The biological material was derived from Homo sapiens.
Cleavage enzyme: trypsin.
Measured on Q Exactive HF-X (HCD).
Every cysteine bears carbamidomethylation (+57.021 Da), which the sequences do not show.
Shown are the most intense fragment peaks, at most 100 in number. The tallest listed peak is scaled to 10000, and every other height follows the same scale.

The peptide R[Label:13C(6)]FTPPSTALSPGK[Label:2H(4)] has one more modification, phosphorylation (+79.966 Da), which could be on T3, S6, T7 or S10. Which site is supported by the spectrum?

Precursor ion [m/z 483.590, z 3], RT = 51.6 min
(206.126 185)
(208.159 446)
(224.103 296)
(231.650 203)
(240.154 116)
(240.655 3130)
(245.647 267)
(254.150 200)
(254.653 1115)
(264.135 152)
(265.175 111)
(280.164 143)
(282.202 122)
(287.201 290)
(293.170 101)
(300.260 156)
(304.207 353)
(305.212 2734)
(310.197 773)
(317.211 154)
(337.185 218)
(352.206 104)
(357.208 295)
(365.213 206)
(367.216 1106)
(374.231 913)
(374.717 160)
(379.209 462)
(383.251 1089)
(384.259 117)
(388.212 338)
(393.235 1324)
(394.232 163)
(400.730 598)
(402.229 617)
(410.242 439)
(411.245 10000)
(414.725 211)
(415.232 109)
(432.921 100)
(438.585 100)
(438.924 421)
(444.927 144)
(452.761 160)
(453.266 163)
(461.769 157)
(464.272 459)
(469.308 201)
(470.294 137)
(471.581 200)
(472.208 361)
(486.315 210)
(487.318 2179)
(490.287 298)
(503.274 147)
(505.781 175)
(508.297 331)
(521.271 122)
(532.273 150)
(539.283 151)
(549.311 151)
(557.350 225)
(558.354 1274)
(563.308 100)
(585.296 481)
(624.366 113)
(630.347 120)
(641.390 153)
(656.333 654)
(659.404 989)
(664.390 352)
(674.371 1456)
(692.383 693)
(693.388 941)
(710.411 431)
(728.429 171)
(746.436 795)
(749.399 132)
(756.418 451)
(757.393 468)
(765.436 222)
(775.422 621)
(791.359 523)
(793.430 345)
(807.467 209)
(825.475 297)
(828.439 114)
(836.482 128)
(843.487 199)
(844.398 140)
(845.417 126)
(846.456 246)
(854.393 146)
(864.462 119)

Agreement with y4 at 472.208, y5 at 585.296 and y6 at 656.333 is found for S10 but not for T7. Looking at y5 at 585.296, y6 at 656.333 and b6 at 692.383, the match is with S10, not with S6. b4²⁺ at 254.653, b3 at 411.245 and b6 at 692.383: consistent with S10, not with T3. The site of modification is S10; the peptide is R[Label:13C(6)]FTPPSTALS[Phospho]PGK[Label:2H(4)].

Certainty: confident
Matched peaks:
y2: 208.159
y3: 305.212
y4: 472.208
y5: 585.296
y6: 656.333
b2: 310.197
b3: 411.245
b3²⁺: 206.126
b4: 508.297
b4²⁺: 254.653
b6: 692.383
b7: 793.430
b8: 864.462
y3-H2O: 287.201
y4-H3PO4: 374.231
y5-H3PO4: 487.318
y6-H3PO4: 558.354
y7-H3PO4: 659.404
y8-H3PO4: 746.436
y9-H3PO4: 843.487
b2-NH3: 293.170
b3-H2O: 393.235
b4-H2O: 490.287
b4-H2O²⁺: 245.647
b6-H2O: 674.371
b7-H2O: 775.422
b7-H2O²⁺: 388.212
b8-H2O: 846.456
a2: 282.202
a3: 383.251
a6: 664.390
a7: 765.436